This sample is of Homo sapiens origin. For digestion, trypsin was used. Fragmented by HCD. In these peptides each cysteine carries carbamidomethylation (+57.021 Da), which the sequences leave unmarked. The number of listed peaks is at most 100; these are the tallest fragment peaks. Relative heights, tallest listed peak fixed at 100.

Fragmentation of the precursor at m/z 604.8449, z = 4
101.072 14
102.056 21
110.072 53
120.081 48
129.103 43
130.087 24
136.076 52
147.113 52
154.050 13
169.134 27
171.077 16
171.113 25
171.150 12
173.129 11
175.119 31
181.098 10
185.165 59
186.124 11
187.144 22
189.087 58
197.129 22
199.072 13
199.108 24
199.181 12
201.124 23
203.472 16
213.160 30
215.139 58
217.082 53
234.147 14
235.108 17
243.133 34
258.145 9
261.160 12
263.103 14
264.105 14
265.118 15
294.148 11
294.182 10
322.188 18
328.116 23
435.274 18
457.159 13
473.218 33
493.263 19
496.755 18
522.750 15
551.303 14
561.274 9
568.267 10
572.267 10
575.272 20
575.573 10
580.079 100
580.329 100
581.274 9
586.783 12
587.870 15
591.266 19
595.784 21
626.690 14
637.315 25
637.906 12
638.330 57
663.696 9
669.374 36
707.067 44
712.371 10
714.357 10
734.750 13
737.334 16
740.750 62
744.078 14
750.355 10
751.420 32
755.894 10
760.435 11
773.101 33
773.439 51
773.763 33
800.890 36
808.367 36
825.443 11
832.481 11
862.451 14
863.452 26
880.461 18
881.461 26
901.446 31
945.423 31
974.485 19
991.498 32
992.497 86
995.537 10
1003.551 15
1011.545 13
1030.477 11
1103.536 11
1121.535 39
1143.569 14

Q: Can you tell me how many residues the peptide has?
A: Residues: 23.

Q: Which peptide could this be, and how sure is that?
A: VPTLQVLRPGLVVVHAEDGTTSK
How sure: 99%

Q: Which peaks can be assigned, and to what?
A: 580.079 -> y22++++, 580.329 -> y22++++ 13C, 740.750 -> y21+++, 110.072 -> immonium H, 147.113 -> y1, 773.439 -> y22+++ 13C, 707.067 -> y20+++, 129.103 -> y1-H2O, 669.374 -> y19+++, 808.367 -> y8, 473.218 -> y9++, 773.101 -> y22+++, 945.423 -> y9, 169.134 -> a2, 130.087 -> y1-NH3, 197.129 -> b2, 102.056 -> immonium E, 493.263 -> y5, 591.266 -> y6-NH3, 435.274 -> internal-VVVH, 737.334 -> y7, 1003.551 -> y19++, 522.750 -> y10++, 587.870 -> b11++, 626.690 -> y18+++, 101.072 -> immonium Q, 234.147 -> y2, 1143.569 -> y11